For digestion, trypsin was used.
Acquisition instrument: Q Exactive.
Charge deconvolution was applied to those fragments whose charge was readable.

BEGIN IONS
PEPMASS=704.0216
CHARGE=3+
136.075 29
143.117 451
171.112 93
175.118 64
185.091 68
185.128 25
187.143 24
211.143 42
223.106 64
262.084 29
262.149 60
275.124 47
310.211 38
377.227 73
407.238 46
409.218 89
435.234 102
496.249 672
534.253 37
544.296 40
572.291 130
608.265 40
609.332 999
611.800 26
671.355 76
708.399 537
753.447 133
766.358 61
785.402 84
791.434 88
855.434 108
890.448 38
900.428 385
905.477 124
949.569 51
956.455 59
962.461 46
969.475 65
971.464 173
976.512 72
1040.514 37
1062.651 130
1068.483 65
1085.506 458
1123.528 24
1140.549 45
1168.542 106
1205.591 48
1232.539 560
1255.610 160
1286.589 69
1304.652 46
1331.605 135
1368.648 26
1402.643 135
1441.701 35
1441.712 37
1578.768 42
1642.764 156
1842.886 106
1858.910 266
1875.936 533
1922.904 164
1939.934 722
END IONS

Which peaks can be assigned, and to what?
| m/z | ion |
|---|---|
| 143.117 | a(2)+ |
| 171.112 | b(2)+ |
| 175.118 | y(1)+ |
| 185.091 | int(PS) |
| 211.143 | int(LP) |
| 262.084 | int(NM(+15.99)) |
| 262.149 | y(2)+ |
| 275.124 | int(HH) |
| 409.218 | y(3)+ |
| 435.234 | int(PSIH) |
| 496.249 | y(4)+ |
| 572.291 | int(PSIHH) |
| 609.332 | y(5)+ |
| 671.355 | int(PSIHHV) |
| 708.399 | y(6)+ |
| 791.434 | y(7)-CH4SO+ |
| 855.434 | y(7)+ |
| 905.477 | y(8)-CH4SO+ |
| 969.475 | y(8)+ |
| 976.512 | y(9)-CH4SO+ |
| 1040.514 | y(9)+ |
| 1205.591 | y(11)-CH4SO+ |
| 1255.610 | b(12)+ |
| 1304.652 | y(12)-CH4SO+ |
| 1368.648 | y(12)+ |
| 1402.643 | b(13)+ |
| 1441.712 | y(13)-CH4SO+ |
| 1578.768 | y(14)-CH4SO+ |
| 1642.764 | y(14)+ |
| 1842.886 | y(16)+ |
| 1875.936 | y(17)-CH4SO+ |
| 1922.904 | y(17)-NH3+ |
| 1939.934 | y(17)+ |

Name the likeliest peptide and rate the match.
  GLPSIHHVNDANM(+15.99)VISFSR | 0.99

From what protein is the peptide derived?
1,4-alpha-glucan-branching enzyme 3, chloroplastic/amyloplastic (SBE3, D2WL32), residues 795 to 813; the same sequence is also encoded elsewhere (other genes: 3).